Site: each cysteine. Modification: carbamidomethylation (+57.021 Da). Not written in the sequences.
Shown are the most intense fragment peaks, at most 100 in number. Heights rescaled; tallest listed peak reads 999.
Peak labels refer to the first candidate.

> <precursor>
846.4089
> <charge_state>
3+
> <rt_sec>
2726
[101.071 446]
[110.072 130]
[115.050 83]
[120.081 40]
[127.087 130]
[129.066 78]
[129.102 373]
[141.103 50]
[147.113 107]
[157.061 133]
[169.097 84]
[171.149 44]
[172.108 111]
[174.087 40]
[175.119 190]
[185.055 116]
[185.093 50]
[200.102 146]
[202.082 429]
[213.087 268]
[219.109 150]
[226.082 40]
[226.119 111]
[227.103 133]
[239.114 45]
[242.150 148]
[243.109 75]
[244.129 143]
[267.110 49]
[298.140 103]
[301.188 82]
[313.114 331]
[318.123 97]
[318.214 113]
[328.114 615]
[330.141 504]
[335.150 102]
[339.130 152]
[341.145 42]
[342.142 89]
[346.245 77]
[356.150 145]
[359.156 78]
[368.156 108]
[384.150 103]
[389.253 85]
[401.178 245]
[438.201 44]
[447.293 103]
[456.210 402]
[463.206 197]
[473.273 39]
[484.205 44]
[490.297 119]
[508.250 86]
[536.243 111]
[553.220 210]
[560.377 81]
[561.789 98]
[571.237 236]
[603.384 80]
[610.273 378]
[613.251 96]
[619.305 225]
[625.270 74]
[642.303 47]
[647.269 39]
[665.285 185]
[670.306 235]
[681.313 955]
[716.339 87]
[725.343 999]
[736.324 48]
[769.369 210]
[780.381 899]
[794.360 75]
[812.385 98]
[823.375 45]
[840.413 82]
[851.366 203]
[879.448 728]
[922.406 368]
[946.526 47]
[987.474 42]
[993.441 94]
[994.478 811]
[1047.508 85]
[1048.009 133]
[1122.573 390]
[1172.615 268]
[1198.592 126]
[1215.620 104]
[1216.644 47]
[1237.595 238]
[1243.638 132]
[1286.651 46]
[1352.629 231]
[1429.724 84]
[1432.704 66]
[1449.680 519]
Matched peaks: -
What it could be: no peptide assigned
Measured neutral mass: 2536.205 Da

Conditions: Derived from Phaeodactylum tricornutum. Sample details: strain: Pt1 CCMP2561; material: cells; time: 7 days. Digestion: trypsin. Fragmentation by HCD; spectra measured on Q Exactive HF.